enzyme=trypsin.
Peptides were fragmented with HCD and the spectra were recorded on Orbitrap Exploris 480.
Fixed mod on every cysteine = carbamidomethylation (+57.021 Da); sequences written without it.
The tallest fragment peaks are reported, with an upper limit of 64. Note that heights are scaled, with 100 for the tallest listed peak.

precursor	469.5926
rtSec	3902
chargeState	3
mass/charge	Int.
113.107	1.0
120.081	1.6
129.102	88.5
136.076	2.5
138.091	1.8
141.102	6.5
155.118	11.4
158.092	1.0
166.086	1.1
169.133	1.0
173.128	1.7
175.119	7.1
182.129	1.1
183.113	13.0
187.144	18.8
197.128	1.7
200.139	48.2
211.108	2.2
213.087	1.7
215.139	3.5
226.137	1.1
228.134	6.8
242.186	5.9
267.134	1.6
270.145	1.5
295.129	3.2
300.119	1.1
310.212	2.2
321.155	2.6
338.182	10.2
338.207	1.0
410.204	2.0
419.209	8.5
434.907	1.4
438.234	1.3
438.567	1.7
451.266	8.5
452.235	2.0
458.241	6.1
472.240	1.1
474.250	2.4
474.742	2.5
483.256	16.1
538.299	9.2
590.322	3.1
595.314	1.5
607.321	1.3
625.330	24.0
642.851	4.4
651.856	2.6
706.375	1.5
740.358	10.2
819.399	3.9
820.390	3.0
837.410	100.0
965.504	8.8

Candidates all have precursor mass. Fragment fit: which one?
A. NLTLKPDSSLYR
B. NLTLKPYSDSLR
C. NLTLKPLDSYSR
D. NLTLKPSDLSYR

Answer: A

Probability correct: 99%
Annotation:
- y7, 837.410
- a2, 200.139
- y5, 625.330
- int(LT-28), 187.144
- y8^2, 483.256
- y6, 740.358
- y2, 338.182
- y4, 538.299
- y8, 965.504
- y7^2, 419.209
- y3, 451.266
- y1, 175.119
- b2, 228.134
- int(LK), 242.186
- y7-18, 819.399
- int(LT), 215.139
- y10^2, 590.322
- y7-17, 820.390
- y2-17, 321.155
- y8-17^2, 474.742
- imm(Y), 136.076
- y8-18^2, 474.250
- b2-17, 211.108
- y7-18^2, 410.204
- int(PD), 213.087
- int(LT-18), 197.128
- y5-18, 607.321
- y3^2, 226.137
- int(PDS), 300.119
- y1-17, 158.092